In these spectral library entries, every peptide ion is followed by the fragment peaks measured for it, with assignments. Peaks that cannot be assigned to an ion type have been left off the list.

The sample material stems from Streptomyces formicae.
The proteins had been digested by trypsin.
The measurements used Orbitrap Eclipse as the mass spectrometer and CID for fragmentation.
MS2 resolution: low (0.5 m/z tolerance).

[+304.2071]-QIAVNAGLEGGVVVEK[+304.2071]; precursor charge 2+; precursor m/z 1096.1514
m/z 451.26 intensité 59 y(1)+
m/z 546.31 intensité 81 b(2)+
m/z 617.36 intensité 47 b(3)+
m/z 679.39 intensité 71 y(3)+
m/z 716.38 intensité 100 b(4)+
m/z 830.65 intensité 44 b(5)+
m/z 860.42 intensité 42 y(5)-NH3+
m/z 991.54 intensité 86 y(7)+
m/z 1120.68 intensité 46 y(8)+
m/z 1290.70 intensité 41 y(10)+
m/z 1475.71 intensité 86 y(12)+
m/z 1476.85 intensité 92 y(12)+ 13C
m/z 1611.89 intensité 50 b(14)+
Match probability: 99%